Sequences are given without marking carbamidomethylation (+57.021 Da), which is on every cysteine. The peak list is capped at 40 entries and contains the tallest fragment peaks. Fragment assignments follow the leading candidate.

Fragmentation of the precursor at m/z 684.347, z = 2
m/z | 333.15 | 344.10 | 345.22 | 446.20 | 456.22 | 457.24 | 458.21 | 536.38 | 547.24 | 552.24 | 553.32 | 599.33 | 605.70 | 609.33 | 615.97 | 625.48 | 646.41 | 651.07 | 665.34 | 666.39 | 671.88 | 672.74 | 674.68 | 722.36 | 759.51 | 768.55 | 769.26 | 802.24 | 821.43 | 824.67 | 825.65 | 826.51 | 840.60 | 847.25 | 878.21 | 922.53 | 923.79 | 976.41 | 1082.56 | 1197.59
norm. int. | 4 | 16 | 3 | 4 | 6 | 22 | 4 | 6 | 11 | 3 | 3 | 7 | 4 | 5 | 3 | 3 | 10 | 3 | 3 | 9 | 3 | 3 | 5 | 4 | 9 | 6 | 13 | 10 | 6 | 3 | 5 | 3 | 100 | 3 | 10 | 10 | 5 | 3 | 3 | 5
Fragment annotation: 333.15 = y3 +GEK | 547.24 = y5 +TL | 646.41 = y6 +V | 759.51 = y7 +I | 922.53 = y8 +Y | 1082.56 = y9 +C | 1197.59 = y10 +D | 599.33 = y10 2+ | 609.33 = b5 | 722.36 = b6 +I | 821.43 = b7 +V
Potential peptides:
- GIDCYIVTLGEK (prob. 0.99)
Modifications: only the fixed ones
Molecular formula: C60H98N14O20S
Theoretical neutral mass: 1366.6803 Da
Bond coverage: 7 of 11
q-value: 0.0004
Protein: Histidine--tRNA ligase (hisS, O32039)
Protein's organism: Bacillus subtilis
Residues whose order the peaks leave open: G1-I2, T8-L9, G10-K12

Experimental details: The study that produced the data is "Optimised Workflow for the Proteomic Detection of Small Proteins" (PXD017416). Organism(s): Bacillus subtilis subsp. subtilis str. 168. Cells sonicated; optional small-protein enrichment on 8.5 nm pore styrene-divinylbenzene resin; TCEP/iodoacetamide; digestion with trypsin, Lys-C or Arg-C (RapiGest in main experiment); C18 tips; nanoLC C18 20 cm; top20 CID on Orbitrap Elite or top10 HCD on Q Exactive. The sample: strain: 168 trp+; material: cells (intracellular proteins); extract: Lys-C digest; method: LTQ Orbitrap Elite, CID. The proteins had been digested by trypsin. Precursors were fragmented using CID. Low-resolution MS/MS; allow 0.5 m/z on fragment masses.